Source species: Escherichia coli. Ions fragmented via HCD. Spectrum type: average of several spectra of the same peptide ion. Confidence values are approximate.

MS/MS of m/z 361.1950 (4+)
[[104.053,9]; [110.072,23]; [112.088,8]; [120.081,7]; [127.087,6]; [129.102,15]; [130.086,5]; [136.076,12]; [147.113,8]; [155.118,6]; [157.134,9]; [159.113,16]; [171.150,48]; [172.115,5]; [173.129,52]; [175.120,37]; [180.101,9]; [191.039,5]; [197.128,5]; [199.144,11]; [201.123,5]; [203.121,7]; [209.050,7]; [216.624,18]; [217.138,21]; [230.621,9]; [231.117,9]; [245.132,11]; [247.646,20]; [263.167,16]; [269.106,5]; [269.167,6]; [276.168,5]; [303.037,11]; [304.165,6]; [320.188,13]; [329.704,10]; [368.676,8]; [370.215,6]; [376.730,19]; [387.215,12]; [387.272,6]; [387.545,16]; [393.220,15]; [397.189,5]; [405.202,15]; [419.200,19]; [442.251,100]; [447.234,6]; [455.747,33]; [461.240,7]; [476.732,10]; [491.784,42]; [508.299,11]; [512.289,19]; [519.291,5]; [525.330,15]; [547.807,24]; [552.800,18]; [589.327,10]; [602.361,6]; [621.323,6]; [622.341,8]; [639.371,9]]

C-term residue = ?
Arginine (R).

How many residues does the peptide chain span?
Its length is 12 residues.

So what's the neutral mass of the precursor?
Using (m/z − 1.00728) × 4, the mass is 1440.751 Da.

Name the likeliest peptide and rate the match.
SLM(+15.99)ALHDRDVIR (confidence 0.99)

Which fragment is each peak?
104.053: imm. M, 110.072: imm. H, 112.088: imm. R-NH3, 173.129: a2, 175.120: y1, 201.123: b2, 304.165: y7(3+), 329.704: y5(2+), 387.215: y6(2+), 387.272: y3, 419.200: b4, 447.234: y7-NH3(2+), 455.747: y7(2+), 512.289: y8(2+), 547.807: y9(2+), 589.327: y10-CH4SO(2+), 621.323: y10(2+)

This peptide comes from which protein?
Formate acetyltransferase 1 (pflB, P09373), residues 510 to 521.